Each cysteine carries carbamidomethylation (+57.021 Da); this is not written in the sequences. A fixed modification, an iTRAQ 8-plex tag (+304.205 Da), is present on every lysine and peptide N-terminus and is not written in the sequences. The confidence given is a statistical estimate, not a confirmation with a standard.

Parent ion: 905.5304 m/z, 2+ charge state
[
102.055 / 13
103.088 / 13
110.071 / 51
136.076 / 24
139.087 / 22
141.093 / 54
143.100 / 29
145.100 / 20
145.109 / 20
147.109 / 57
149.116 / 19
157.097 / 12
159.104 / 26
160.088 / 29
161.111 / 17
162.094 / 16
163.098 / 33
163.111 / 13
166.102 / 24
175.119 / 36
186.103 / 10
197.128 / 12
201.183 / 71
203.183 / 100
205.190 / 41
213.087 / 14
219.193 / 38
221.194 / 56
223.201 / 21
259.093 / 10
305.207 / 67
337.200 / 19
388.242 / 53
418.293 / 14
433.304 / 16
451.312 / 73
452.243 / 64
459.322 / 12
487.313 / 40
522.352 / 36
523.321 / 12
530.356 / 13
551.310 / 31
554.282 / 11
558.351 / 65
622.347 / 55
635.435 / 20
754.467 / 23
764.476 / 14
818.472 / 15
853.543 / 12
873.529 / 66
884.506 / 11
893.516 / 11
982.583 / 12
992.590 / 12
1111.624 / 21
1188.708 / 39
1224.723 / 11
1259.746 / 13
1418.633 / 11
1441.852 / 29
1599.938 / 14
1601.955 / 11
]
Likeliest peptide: M[Oxidation]VAPVVEEIAK (99%)
Monoisotopic mass: 1809.0531 Da
Precursor error: -3.8 ppm
Matched intensity: 37%
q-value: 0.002
Protein match: Thioredoxin (trxA, B0JMT7)
Protein positions: 37-47
Protein's organism: Microcystis aeruginosa
Order not fixed by the main ion series: P4-V5
Annotation:
[
102.055 / 13 [Imm-E]
103.088 / 13 [?]
110.071 / 51 [?]
136.076 / 24 [?]
139.087 / 22 [?]
141.093 / 54 [?]
143.100 / 29 [?]
145.100 / 20 [?]
145.109 / 20 [?]
147.109 / 57 [?]
149.116 / 19 [?]
157.097 / 12 [?]
159.104 / 26 [?]
160.088 / 29 [?]
161.111 / 17 [?]
162.094 / 16 [?]
163.098 / 33 [?]
163.111 / 13 [?]
166.102 / 24 [?]
175.119 / 36 [?]
186.103 / 10 [?]
197.128 / 12 [?]
201.183 / 71 [?]
203.183 / 100 [?]
205.190 / 41 [?]
213.087 / 14 [?]
219.193 / 38 [?]
221.194 / 56 [?]
223.201 / 21 [?]
259.093 / 10 [?]
305.207 / 67 [?]
337.200 / 19 [?]
388.242 / 53 [?]
418.293 / 14 [?]
433.304 / 16 [y1-H2O]
451.312 / 73 [y1]
452.243 / 64 [b1]
459.322 / 12 [?]
487.313 / 40 [b2-CH4SO]
522.352 / 36 [y2]
523.321 / 12 [a2]
530.356 / 13 [?]
551.310 / 31 [b2]
554.282 / 11 [internal-PVVEE]
558.351 / 65 [b3-CH4SO]
622.347 / 55 [b3]
635.435 / 20 [y3]
754.467 / 23 [b5-CH4SO]
764.476 / 14 [y4]
818.472 / 15 [b5]
853.543 / 12 [b6-CH4SO]
873.529 / 66 [parent-CH4SO++]
884.506 / 11 [?]
893.516 / 11 [y5]
982.583 / 12 [b7-CH4SO]
992.590 / 12 [y6]
1111.624 / 21 [b8-CH4SO]
1188.708 / 39 [y8]
1224.723 / 11 [?]
1259.746 / 13 [y9]
1418.633 / 11 [?]
1441.852 / 29 [?]
1599.938 / 14 [?]
1601.955 / 11 [?]
]

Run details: The sample is from Microcystis aeruginosa. The digestion used trypsin. Fragment spectra were generated by HCD and measured on Q Exactive HF.